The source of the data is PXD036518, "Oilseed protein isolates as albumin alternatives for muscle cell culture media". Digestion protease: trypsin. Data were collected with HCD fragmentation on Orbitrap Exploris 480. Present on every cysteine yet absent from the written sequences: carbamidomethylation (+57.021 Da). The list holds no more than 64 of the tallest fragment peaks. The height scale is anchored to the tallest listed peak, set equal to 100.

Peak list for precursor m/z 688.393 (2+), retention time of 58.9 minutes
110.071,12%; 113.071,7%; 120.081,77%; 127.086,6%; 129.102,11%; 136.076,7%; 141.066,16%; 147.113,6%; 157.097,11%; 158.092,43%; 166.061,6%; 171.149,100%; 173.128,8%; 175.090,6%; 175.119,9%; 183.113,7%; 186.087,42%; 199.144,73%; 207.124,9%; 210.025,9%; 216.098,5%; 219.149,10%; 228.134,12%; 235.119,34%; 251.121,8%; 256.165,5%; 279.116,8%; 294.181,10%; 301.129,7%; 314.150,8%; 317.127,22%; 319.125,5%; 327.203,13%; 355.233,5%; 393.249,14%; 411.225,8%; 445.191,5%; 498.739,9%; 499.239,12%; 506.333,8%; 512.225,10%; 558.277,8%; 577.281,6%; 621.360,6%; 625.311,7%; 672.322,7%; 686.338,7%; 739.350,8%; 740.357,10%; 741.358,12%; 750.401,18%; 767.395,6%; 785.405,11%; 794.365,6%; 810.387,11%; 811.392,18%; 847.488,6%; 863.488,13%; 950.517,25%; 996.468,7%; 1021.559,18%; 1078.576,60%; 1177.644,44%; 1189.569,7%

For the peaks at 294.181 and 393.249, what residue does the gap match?
Observed 99.068, residue mass 99.068, matched to valine (V).

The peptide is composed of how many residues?
Residue count: 13.

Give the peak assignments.
| m/z | ion |
|---|---|
| 120.081 | Imm-F |
| 129.102 | y1-H2O |
| 147.113 | y1 |
| 157.097 | internal VG |
| 171.149 | a2 |
| 199.144 | b2 |
| 216.098 | internal GAS |
| 228.134 | internal VGA |
| 256.165 | internal VVG |
| 294.181 | y2 |
| 327.203 | internal VVGA |
| 355.233 | b4 |
| 393.249 | y3 |
| 445.191 | internal SLED |
| 506.333 | y4 |
| 621.360 | y5 |
| 750.401 | y6 |
| 863.488 | y7 |
| 950.517 | y8 |
| 1021.559 | y9 |
| 1078.576 | y10 |
| 1177.644 | y11 |

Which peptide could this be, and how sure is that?
VVVGASLEDIVFK
Conf.: very high, 99%

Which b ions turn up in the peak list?
b2 and b4.

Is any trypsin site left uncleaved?
The peptide contains none.

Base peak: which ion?
m/z 171.149, ion a2, the first 2 residues (VV), charge 1+, minus CO.